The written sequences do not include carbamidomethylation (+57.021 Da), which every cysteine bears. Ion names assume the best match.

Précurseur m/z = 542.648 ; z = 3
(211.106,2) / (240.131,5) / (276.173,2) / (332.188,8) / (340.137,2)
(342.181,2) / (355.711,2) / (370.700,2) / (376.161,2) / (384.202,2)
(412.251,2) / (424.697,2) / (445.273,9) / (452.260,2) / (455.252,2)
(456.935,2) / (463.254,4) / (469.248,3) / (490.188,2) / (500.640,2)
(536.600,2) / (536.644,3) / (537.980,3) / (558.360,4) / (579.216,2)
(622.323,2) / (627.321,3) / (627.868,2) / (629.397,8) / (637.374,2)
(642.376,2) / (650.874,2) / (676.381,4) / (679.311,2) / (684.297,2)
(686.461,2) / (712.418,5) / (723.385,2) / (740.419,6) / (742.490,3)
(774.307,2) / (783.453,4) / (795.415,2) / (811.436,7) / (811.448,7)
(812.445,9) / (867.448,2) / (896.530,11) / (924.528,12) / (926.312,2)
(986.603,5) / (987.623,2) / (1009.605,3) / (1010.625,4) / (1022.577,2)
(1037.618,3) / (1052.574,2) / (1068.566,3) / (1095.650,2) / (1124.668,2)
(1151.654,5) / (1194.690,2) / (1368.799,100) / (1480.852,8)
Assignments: 332.188 is y4 | 445.273 is y5 +L | 558.360 is y6 +I | 629.397 is y7 +A | 742.490 is y8 +L | 986.603 is y10 +PF | 1368.799 is y13 +PER | 456.935 is y13^3+ | 1068.566 is b9 | 676.381 is b12^2+ +ILG | 740.419 is b14^2+ +GA | 627.868 is y12-NH3^2+ | 240.131 is b2-H2O | 622.323 is b5-H2O | 867.448 is b7-NH3 | 536.644 is parent-H2O^3+ | 627.321 is int PERPF
Leading candidate: EKPERPFLAILGGAK
Estimated probability: 99%
PTMs: none; Molecular formula: C75H124N20O20; Calculated monoisotopic mass: 1624.9301 Da; Bonds covered: 9 of 14; Protein: Phosphoglycerate kinase 2 (Pgk2, P09041); Residues: 202-216; Measured neutral mass: 1624.922 Da; Peptide ends: one end was not made by the enzyme

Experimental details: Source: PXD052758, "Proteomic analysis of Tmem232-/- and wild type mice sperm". The sample was taken from Mus musculus. Experimental condition: material: sperm from caudal epididymis; time: 8 weeks old; multiplexed genotypes: Tmem232 knockout and wild type. Digest: trypsin. Tandem mass spectra were obtained on timsTOF Pro. Fragments with a clear isotope pattern were recalculated as singly charged ions.